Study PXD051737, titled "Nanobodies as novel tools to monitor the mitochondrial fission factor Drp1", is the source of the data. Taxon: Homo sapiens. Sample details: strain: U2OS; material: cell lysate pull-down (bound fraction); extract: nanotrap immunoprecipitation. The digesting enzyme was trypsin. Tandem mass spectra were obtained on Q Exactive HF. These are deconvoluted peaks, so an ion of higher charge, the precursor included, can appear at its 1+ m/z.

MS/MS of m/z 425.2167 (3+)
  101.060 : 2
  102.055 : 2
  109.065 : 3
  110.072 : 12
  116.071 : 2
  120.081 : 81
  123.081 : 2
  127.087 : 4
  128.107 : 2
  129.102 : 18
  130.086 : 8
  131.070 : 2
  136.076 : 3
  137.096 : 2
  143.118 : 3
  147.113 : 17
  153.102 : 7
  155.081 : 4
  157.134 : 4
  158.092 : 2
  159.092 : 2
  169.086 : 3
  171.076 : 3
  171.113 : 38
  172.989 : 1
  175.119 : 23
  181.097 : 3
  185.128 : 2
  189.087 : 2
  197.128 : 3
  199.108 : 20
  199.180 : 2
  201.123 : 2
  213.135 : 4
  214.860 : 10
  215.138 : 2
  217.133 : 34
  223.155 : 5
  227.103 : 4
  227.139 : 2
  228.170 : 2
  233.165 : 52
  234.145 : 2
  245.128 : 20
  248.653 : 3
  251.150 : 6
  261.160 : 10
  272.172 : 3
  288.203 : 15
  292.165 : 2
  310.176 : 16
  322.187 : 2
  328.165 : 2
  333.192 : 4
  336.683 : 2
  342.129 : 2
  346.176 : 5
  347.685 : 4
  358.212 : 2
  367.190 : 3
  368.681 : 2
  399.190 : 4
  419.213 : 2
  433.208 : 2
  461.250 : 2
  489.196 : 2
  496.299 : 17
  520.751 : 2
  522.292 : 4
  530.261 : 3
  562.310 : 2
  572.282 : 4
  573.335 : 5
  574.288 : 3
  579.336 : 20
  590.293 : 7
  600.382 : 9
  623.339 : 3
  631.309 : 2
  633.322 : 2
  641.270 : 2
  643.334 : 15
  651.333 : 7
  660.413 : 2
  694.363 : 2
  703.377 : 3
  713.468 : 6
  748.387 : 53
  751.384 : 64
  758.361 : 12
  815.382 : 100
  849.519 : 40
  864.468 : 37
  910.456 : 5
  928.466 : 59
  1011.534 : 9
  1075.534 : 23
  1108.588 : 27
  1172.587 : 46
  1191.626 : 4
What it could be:
1. TPFLGDM(+15.99)AHIR (0.99)
PTMs: oxidation on M7; Monoisotopic mass: 1272.6285 Da; Precursor error: -0.2 ppm; Matched intensity: 71%; Order not fixed by the main ion series: none
Fragment matches: imm(H) at 110.072, imm(F) at 120.081, y1-17 at 158.092, a2 at 171.113, y1 at 175.119, b2-18 at 181.097, b2 at 199.108, y3(2+) at 213.135, internal PF-28 at 217.133, internal HI-28 at 223.155, internal FL-28 at 233.165, internal PF at 245.128, y4(2+) at 248.653, internal HI at 251.150, internal FL at 261.160, y2 at 288.203, internal AHI at 322.187, b3-18 at 328.165, b3 at 346.176, internal PFL at 358.212, y7-18(2+) at 399.190, precursor-18(3+) at 419.213, internal FLGD at 433.208, y4 at 496.299, internal PFLGD at 530.261, y5-64 at 579.336, b6 at 631.309, y5 at 643.334, y6-64 at 694.363, y7-64 at 751.384, y6 at 758.361, y7 at 815.382, y8-64 at 864.468, y8-18 at 910.456, y8 at 928.466, y9-64 at 1011.534, y9 at 1075.534, y10-64 at 1108.588, y10 at 1172.587